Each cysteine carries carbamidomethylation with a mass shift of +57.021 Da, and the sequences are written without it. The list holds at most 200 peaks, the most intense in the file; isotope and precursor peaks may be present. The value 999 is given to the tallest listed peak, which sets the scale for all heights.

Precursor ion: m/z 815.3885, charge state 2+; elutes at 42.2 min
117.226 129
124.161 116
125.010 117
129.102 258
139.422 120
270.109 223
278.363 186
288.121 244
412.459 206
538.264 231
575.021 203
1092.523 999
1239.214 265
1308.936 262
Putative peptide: ESALHSMQDSLHFK
P(correct): 0.60
Observed mass: 1628.762 Da
Fragment matches: 1092.523 = y9+; 288.121 = b3+ +ESA; 538.264 = b5+ +LH; 129.102 = y1-H2O+; 270.109 = b3-H2O+

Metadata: Sample details: organism: Helicobacter pylori. The digest was prepared with trypsin.